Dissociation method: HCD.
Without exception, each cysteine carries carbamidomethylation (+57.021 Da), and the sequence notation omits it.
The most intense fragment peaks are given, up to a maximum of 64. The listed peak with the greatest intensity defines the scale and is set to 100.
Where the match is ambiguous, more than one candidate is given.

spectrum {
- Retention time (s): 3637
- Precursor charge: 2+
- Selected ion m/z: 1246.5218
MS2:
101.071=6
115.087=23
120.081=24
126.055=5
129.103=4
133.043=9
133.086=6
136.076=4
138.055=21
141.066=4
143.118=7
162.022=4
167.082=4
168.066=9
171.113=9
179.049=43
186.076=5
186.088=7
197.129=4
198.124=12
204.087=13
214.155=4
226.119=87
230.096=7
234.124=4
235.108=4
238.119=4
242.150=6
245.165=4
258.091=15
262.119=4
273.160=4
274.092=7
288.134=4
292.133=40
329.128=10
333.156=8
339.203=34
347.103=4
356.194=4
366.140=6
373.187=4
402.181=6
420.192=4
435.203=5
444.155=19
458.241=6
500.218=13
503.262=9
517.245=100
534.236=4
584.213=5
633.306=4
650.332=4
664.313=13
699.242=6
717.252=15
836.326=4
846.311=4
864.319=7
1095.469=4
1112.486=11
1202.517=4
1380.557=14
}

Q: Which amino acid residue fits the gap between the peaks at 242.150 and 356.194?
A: The residue mass of asparagine (N) is 114.043, which matches the gap of 114.044.

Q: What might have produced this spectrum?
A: AVANFFSGSCAPCADGTDFPQLC
P(correct): 99%

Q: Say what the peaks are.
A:
ion	m/z
immonium Q	101.071
immonium F	120.081
immonium C(cam)	133.043
a2+	143.118
b2+	171.113
y1+	179.049
internal-AN	186.088
internal-PQ-CO	198.124
a3+	214.155
internal-PQ	226.119
internal-PC-CO	230.096
internal-NF-CO	234.124
internal-FS	235.108
b3+	242.150
internal-PC	258.091
internal-NF	262.119
y2+	292.133
internal-CAP	329.128
internal-ANF	333.156
internal-PQL	339.203
internal-CAD	347.103
b4+	356.194
internal-FPQ	373.187
y3-H2O+	402.181
y3+	420.192
internal-PCAD	444.155
y4-NH3+	500.218
b5+	503.262
y4+	517.245
b6-NH3+	633.306
b6+	650.332
y5+	664.313
b11+	1112.486
y12+	1380.557

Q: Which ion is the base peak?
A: You are looking at y4+ at m/z 517.245, which corresponds to the last 4 residues (PQLC), charge 1+.